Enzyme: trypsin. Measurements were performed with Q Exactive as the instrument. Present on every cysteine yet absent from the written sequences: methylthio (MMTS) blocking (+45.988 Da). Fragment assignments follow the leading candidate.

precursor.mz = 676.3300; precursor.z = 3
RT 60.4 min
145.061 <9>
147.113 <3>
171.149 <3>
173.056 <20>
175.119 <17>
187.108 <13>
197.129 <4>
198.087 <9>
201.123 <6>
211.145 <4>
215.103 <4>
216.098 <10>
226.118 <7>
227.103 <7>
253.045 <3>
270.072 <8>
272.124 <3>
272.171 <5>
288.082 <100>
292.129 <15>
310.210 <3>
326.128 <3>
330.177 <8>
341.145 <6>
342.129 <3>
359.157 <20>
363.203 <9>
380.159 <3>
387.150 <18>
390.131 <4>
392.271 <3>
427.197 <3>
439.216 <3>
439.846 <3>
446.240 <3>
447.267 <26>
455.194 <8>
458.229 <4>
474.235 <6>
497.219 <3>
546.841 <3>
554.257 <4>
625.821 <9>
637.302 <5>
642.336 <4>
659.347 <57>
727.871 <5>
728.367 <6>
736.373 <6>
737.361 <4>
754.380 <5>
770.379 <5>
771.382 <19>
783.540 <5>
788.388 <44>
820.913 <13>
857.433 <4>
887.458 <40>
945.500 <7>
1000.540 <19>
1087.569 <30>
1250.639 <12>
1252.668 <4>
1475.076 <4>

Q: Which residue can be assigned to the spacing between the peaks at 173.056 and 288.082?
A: The separation is 115.026, consistent with aspartate (D) at residue mass 115.027.

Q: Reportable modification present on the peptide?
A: No, none to report.

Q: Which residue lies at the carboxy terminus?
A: Arginine, written R.

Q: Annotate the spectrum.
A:
y1 +R	175.119
y4 +GSK	447.267
y6 +PD	659.347
y6++	330.177
y7 +E	788.388
y8 +V	887.458
y9 +L	1000.540
y10 +S	1087.569
y11 +Y	1250.639
y11++	625.821
y13++ +GF	727.871
y14++ +S	771.382
y15++ +V	820.913
b2 +DG	173.056
b3 +D	288.082
b4 +V	387.150
y7-H2O	770.379
b3-H2O	270.072
a2	145.061
a4	359.157
int. VS	187.108
int. SL	201.123
int. DV	215.103
int. EP	227.103
int. GDV	272.124
int. SGF	292.129
int. EPD	342.129
int. SGFY	455.194
y13++ 13C	728.367

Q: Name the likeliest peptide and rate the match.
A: {"DGDVVSGFYSLVEPDGSKR": 0.99}

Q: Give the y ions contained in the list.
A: y1, y4, y6, y7, y8, y9, y10, y11, y13, y14 and y15.